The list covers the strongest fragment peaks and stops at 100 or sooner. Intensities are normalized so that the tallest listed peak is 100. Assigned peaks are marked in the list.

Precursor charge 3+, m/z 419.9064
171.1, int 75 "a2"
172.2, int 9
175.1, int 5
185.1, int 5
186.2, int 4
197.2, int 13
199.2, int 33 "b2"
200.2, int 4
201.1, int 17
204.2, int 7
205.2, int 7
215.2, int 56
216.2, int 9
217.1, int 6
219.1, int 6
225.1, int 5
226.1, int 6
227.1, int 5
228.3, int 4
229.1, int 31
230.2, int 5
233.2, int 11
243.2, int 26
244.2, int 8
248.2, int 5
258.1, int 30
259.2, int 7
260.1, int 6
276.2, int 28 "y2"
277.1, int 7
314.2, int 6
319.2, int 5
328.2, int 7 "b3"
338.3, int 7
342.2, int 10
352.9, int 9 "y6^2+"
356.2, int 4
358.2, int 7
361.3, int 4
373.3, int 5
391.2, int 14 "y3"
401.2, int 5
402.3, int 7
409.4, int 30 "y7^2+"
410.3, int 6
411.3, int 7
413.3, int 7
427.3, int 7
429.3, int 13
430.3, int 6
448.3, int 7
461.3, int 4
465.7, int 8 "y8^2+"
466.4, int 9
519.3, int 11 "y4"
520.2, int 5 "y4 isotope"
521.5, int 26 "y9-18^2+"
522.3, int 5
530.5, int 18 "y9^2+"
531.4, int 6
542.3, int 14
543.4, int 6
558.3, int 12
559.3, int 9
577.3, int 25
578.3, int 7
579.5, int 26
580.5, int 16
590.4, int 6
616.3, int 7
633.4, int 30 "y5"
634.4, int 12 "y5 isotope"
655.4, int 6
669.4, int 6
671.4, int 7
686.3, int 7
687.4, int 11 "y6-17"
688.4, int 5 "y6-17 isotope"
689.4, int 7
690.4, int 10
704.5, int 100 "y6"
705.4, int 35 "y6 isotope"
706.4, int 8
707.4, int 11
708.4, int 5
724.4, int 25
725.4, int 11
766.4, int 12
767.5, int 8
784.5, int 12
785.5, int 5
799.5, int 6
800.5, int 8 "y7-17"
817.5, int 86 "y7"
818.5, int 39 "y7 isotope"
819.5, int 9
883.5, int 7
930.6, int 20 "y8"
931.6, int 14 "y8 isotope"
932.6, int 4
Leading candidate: VVEIIANKDEK, firm, 99%
Molecular formula: C55H96N14O19 | Calculated monoisotopic mass: 1256.6976 Da | Bond coverage: 8 of 10 | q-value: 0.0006 | Order not shown by the fragments: E10-K11

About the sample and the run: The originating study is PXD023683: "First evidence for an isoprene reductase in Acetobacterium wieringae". Recorded for this sample: organism: enrichment culture (Acetobacterium wieringae and Comamonas sp.); material: cells; medium: H2/bicarbonate minimal medium; treatment: no isoprene; time: 10 days. Digestion protease: trypsin. Setup: Orbitrap Fusion Lumos, HCD. Fragments were measured at unit resolution, so match them within 0.5 m/z.